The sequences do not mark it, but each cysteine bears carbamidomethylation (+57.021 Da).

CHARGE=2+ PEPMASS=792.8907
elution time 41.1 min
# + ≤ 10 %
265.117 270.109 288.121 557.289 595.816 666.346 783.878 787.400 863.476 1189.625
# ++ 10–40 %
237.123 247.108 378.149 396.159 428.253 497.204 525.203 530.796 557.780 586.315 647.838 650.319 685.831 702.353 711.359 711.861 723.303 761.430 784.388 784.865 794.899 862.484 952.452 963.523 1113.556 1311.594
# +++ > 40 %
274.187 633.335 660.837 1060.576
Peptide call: YTMEPTTKPFDVR [very strong, 99%]
Formula: C71H109N17O22S
Intensity explained: 78%
Precursor neutral mass: 1583.767 Da
Order taken from the database: P9-D11, V12-R13
Labelled peaks: 237.123 a2; 247.108 b2-H2O; 265.117 b2; 274.187 y2; 378.149 b3-H2O; 396.159 b3; 428.253 int. PTTK; 497.204 a4; 525.203 b4; 530.796 y9^2+; 586.315 y10-H2O^2+; 633.335 y5; 660.837 y11^2+; 702.353 y12-H2O^2+; 711.359 y12^2+; 711.861 y12^2+ iso1; 723.303 b6; 761.430 y6; 783.878 precursor-H2O^2+; 784.388 precursor-NH3^2+; 862.484 y7; 952.452 b8; 963.523 y8; 1060.576 y9; 1189.625 y10; 1311.594 b11

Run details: The biological source of the sample is Adineta vaga. Conditions of this sample: material: whole animal soluble protein extract. enzyme=trypsin. The peptides were measured on timsTOF Pro.